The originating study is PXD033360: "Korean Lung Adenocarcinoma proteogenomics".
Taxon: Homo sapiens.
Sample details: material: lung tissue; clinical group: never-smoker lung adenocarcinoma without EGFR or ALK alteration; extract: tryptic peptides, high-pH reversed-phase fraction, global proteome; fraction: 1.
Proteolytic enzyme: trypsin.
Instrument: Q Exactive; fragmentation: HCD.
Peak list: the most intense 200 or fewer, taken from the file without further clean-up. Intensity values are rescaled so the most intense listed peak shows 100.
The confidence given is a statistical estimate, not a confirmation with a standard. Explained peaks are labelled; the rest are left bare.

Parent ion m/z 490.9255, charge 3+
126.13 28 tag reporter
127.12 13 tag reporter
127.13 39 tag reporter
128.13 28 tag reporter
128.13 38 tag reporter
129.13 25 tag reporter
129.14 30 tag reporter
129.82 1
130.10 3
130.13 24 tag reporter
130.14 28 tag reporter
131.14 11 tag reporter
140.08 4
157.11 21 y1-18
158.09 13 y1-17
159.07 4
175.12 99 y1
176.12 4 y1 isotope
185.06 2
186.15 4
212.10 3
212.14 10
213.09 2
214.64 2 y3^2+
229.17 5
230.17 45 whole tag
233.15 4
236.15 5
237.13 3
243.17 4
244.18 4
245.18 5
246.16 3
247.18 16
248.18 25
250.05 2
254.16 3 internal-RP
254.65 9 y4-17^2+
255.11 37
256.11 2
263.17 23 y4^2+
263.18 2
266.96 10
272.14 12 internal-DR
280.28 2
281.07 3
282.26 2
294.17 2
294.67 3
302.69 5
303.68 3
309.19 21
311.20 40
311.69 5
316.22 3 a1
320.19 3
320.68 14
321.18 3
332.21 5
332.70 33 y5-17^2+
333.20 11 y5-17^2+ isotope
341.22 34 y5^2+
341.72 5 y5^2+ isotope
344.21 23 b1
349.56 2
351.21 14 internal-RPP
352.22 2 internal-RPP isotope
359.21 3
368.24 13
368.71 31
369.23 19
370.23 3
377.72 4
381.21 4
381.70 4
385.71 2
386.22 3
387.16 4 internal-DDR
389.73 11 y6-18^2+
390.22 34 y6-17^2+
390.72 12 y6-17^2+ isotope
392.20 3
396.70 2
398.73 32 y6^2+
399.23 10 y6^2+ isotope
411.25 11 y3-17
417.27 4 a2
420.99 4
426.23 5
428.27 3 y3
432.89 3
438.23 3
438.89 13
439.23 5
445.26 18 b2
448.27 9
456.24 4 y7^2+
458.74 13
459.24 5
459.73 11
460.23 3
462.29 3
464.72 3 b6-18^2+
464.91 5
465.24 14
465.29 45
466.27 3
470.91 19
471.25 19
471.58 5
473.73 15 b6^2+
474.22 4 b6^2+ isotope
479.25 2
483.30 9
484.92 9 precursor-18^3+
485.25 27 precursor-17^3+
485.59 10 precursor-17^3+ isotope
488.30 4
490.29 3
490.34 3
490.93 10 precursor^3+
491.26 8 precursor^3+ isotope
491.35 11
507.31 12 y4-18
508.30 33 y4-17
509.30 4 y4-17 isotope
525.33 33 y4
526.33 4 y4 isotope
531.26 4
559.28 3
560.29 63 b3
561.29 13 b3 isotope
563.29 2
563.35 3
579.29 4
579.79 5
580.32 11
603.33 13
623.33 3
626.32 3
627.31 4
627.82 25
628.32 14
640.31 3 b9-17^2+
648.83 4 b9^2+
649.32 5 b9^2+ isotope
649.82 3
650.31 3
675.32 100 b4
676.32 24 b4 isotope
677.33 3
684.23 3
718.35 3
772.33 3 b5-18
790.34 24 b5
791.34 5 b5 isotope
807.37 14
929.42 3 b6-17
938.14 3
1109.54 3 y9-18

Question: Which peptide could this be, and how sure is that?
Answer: (tmt)-NTDDDRPPRR
How sure: 0.99

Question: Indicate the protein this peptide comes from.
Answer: Eukaryotic translation initiation factor 3 subunit A (EIF3A, Q14152), residues 991 to 1000.